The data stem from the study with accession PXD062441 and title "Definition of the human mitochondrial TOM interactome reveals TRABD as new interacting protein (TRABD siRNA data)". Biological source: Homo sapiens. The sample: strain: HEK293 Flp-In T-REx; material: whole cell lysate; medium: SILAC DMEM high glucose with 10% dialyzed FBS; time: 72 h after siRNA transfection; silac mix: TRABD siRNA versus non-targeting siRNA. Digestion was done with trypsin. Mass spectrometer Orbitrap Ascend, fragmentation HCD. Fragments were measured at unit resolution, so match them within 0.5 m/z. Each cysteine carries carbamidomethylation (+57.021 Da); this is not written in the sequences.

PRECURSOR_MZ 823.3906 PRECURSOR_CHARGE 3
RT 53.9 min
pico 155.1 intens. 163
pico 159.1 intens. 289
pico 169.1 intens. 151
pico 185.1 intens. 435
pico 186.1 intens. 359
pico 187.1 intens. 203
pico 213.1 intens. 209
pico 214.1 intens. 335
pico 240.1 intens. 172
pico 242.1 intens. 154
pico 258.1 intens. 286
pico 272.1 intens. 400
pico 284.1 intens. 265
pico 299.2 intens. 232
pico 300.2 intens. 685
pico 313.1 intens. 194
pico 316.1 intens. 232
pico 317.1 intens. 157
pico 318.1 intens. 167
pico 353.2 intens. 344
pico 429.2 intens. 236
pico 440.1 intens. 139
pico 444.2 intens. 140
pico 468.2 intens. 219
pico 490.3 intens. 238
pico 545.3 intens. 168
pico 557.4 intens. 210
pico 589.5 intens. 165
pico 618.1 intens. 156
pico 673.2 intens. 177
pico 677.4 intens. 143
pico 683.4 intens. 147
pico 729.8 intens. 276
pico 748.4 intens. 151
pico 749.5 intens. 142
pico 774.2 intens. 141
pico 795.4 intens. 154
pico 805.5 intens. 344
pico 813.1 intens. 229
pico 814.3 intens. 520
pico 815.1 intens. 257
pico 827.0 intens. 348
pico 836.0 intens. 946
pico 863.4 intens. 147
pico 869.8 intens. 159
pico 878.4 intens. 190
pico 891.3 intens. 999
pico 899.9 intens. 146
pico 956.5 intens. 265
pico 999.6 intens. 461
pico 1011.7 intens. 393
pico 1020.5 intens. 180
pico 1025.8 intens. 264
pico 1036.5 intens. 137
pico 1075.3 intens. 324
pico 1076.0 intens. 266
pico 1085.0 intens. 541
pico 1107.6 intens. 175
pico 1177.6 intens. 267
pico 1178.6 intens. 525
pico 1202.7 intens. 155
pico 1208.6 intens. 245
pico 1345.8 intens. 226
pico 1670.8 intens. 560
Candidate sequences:
1) IWEQIQPDLHTNDECVATYK(+8.01) | 99%
Formula: C102[13C]6H162N26[15N]2O36S | Monoisotopic mass: 2467.1569 Da | Precursor error: -2.8 ppm | Cleavages seen: 14 of 19 | Residues whose order the peaks leave open: I1-W2, P7-L9, N12-D13, E14-C15
Assigned peaks:
m/z 155.1: y1
m/z 318.1: y2
m/z 490.3: y4
m/z 589.5: y5
m/z 878.4: y7
m/z 1107.6: y9
m/z 1208.6: y10
m/z 1345.8: y11
m/z 673.2: y11++
m/z 1670.8: y14
m/z 836.0: y14++
m/z 899.9: y15++
m/z 956.5: y16++
m/z 1020.5: y17++
m/z 1085.0: y18++
m/z 300.2: b2
m/z 429.2: b3
m/z 557.4: b4
m/z 1025.8: b17++
m/z 827.0: y14-H2O++
m/z 1011.7: y17-H2O++
m/z 272.1: a2
m/z 1076.0: b18++ or y18-H2O++
m/z 159.1: imm. W